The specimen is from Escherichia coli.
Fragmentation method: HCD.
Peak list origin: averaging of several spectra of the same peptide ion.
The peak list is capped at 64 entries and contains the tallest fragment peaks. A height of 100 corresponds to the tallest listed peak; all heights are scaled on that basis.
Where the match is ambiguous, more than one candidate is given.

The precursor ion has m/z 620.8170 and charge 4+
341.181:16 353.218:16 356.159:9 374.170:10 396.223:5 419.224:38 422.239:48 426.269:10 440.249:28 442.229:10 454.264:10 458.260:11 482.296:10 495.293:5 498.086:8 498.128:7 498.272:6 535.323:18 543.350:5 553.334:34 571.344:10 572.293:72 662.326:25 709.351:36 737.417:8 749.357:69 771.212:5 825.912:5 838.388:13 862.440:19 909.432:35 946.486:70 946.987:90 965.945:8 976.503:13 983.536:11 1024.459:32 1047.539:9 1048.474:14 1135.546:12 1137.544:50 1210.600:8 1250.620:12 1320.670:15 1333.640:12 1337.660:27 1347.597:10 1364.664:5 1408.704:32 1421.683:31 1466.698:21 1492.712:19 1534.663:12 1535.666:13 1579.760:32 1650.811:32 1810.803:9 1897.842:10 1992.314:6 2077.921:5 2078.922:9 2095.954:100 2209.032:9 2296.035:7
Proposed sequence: M(ox)RERIQALESILDAEHPNWR
Confidence: 99%
Elemental formula: C106H170N34O33S
Share of listed intensity explained: 41%
Protein match: Phage shock protein B (pspB, P0AFM9)
Location: 53-72
Protein's organism: Escherichia coli
Explained peaks: 426.269 (int. IQAL), 442.229 (b7-H2O 2+), 572.293 (y4), 709.351 (y5), 825.912 (y14 2+), 838.388 (y6), 909.432 (y7), 946.486 (y16 2+), 946.987 (y16 2+ isotope), 1024.459 (y8), 1137.544 (y9), 1250.620 (y10), 1337.660 (y11), 1466.698 (y12), 1579.760 (y13), 1650.811 (y14)